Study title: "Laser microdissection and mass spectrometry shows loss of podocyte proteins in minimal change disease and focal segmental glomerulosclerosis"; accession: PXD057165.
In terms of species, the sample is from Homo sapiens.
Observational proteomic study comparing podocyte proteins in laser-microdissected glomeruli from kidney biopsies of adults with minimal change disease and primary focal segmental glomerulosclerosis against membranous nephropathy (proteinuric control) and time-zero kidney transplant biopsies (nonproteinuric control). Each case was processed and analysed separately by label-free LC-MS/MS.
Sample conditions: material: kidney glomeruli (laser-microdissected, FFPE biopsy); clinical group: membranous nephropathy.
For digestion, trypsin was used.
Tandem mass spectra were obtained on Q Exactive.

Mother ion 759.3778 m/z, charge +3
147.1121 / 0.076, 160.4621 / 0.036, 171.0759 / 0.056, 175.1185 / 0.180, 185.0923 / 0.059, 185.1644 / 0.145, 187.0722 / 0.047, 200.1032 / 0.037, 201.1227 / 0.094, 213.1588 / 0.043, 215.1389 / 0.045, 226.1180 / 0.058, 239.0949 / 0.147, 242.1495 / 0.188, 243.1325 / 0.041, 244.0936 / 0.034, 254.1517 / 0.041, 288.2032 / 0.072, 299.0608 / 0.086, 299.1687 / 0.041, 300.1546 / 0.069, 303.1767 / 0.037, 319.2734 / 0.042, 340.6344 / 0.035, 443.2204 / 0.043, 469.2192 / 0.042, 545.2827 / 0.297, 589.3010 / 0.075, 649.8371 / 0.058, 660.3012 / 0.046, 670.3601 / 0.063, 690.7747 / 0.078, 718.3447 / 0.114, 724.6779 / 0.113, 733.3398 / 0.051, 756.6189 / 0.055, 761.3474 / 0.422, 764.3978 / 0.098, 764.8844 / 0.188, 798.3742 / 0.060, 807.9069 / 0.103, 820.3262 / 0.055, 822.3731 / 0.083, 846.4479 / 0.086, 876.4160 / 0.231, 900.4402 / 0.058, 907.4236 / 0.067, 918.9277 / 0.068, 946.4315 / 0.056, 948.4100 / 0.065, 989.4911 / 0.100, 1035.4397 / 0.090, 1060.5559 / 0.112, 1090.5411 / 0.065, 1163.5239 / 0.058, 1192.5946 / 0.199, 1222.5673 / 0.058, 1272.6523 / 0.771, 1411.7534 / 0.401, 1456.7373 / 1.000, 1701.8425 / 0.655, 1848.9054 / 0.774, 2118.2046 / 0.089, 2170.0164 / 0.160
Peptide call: ADLQFSSAP[Oxidation]APDTLKESQAQR
Match probability: 0.75
Annotated peaks:
- y1, 175.1185
- internal-AP[Oxidation], 185.0923
- b2, 187.0722
- internal-QA, 200.1032
- internal-TL, 215.1389
- internal-LQ, 242.1495
- b3, 300.1546
- y2, 303.1767
- y5, 589.3010
- y6, 718.3447
- y14²⁺, 764.3978
- y15²⁺, 807.9069
- y7, 846.4479
- y11, 1272.6523
- y13, 1456.7373
- y16, 1701.8425
- y17, 1848.9054